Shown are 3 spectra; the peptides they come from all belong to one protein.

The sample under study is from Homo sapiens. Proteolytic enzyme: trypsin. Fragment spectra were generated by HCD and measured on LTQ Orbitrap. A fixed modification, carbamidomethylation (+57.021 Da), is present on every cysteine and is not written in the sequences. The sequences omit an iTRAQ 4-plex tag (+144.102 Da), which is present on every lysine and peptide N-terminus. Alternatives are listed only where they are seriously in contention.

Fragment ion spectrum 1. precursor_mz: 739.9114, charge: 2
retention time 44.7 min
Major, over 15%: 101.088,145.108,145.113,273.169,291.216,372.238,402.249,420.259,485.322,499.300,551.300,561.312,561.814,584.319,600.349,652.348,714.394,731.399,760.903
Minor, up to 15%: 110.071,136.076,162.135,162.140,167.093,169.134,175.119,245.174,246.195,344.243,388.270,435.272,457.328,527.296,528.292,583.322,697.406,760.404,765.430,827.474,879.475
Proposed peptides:
1. QVLDNLTMEK: very strong
Ion assignments: 245.174 a1 | 273.169 b1 | 291.216 y1 | 344.243 a2 | 372.238 b2 | 402.249 y2-H2O | 420.259 y2 | 457.328 a3 | 485.322 b3 | 551.300 y3 | 583.322 b4-NH3 | 600.349 b4 | 652.348 y4 | 714.394 b5 | 731.399 precursor-NH3++ | 765.430 y5 | 827.474 b6 | 879.475 y6

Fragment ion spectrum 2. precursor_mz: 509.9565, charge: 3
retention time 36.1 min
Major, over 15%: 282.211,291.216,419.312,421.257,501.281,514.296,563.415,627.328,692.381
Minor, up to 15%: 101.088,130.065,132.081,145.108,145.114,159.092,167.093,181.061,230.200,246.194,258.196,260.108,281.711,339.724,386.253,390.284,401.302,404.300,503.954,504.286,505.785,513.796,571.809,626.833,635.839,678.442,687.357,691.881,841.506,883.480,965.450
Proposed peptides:
1. IQDWYDKK: very strong
Ion assignments: 145.108 cleaved tag | 159.092 immonium W | 230.200 a1 | 258.196 b1 | 282.211 y2++ | 291.216 y1 | 339.724 y3++ | 386.253 b2 | 421.257 y4++ | 501.281 b3 | 503.954 precursor-H2O+++ | 504.286 precursor-NH3+++ | 505.785 y5-NH3++ | 514.296 y5++ | 563.415 y2 | 571.809 y6++ | 626.833 y7-H2O++ | 627.328 y7-NH3++ | 635.839 y7++ | 678.442 y3 | 687.357 b4 | 841.506 y4 | 965.450 b6

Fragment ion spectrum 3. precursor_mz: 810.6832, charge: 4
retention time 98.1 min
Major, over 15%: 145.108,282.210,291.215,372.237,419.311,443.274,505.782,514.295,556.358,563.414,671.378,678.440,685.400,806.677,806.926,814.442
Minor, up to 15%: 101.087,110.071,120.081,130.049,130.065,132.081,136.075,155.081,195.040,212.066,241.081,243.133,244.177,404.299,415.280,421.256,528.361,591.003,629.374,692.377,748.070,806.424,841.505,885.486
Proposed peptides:
1. VQALEEANNDLENKIQDWYDKK: very strong
Ion assignments: 136.075 immonium Y | 145.108 cleaved tag | 243.133 internal LE | 244.177 b1 | 282.210 y2++ | 291.215 y1 | 372.237 b2 | 415.280 a3 | 421.256 y4++ | 443.274 b3 | 505.782 y5-NH3++ | 514.295 y5++ | 528.361 a4 | 556.358 b4 | 563.414 y2 | 629.374 internal LENK | 671.378 y12+++ | 678.440 y3 | 685.400 b5 | 692.377 y8++ | 806.424 precursor-NH3++++ | 806.677 precursor-NH3++++ iso1 | 806.926 precursor-NH3++++ iso2 | 814.442 b6 | 841.505 y4 | 885.486 b7

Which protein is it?
Keratin, type I cytoskeletal 9 (KRT9, P35527).

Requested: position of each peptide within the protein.
VQALEEANNDLENKIQDWYDKK (171-192), IQDWYDKK (185-192), QVLDNLTMEK (262-271).

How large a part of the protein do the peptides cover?
The peptides cover 32 of the 623 residues, i.e. 5%.